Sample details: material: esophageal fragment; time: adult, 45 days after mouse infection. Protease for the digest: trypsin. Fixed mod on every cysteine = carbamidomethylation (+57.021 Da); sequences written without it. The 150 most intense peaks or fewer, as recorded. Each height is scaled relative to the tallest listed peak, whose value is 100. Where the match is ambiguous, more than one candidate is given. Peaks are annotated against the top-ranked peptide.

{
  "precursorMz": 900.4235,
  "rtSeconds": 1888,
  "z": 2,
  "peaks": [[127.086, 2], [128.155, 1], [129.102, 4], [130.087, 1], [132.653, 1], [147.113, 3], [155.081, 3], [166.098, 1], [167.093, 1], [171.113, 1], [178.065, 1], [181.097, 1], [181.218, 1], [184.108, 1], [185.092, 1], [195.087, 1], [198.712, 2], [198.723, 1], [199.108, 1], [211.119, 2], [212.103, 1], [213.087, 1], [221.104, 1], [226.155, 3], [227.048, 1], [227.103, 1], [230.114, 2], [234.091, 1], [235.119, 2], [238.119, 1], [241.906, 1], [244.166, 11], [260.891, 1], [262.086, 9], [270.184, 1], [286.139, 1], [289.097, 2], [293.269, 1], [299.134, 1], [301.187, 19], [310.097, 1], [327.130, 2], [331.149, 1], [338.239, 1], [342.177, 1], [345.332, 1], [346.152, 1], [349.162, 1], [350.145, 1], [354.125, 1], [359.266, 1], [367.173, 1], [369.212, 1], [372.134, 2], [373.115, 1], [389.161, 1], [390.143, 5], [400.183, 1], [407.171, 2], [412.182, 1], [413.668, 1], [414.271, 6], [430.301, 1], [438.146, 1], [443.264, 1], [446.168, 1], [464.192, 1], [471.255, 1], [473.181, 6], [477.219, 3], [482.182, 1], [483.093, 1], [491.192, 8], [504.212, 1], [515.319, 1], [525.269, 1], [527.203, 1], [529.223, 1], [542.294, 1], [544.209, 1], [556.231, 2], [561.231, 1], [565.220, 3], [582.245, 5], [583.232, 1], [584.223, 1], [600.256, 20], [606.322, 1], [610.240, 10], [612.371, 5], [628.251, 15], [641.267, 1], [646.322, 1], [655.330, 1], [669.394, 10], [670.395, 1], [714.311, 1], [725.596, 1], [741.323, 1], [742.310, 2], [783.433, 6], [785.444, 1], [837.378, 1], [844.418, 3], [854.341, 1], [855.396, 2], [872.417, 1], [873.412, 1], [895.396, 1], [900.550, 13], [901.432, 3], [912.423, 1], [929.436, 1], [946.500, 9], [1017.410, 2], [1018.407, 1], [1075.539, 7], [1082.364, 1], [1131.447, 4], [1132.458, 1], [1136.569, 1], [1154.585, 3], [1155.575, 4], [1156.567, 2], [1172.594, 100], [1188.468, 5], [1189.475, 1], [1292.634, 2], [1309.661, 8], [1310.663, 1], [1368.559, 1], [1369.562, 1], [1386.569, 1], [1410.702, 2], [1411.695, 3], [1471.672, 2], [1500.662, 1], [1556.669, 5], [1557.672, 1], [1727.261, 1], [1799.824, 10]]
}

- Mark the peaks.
  147.113 y1
244.166 y2
301.187 y3
414.271 y4
515.319 y5
612.371 y6
669.394 y7
783.433 y8
946.500 y9
1075.539 y10
1172.594 y11
1309.661 y12
655.330 y12(2+)
1410.702 y13
262.086 b2
390.143 b3
491.192 b4
628.251 b5
854.341 b7
1017.410 b8
1131.447 b9
1188.468 b10
1386.569 b12
1556.669 b14
129.102 y1-18
130.087 y1-17
226.155 y2-18
1154.585 y11-18
1155.575 y11-17
1292.634 y12-17
646.322 y12-18(2+)
372.134 b3-18
373.115 b3-17
473.181 b4-18
610.240 b5-18
1368.559 b12-18
741.323 b13-18(2+)
234.091 a2
600.256 a5
127.086 int. GP-28
155.081 int. GP
171.113 int. LG
181.097 int. PT-18
199.108 int. PT
212.103 int. QT-18
227.103 int. PE
230.114 int. QT
235.119 int. HP
289.097 int. CQ
349.162 int. QTH-18
367.173 int. QTH
369.212 int. GPTL
504.212 int. PEYN
527.203 int. CQTH
561.231 int. PEYNG
670.395 y7+i
1018.407 b8+i
1132.458 b9+i
1189.475 b10+i
1310.663 y12+i
1369.562 b12-18+i
1411.695 y13+i
1557.672 b14+i

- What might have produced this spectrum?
  - TCQTHPEYNGPTLGPK (prob. 0.99)

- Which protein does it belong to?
  Transgelin (A0A913KVP0), residues 129 to 144; the same sequence is also encoded elsewhere (other genes: 2).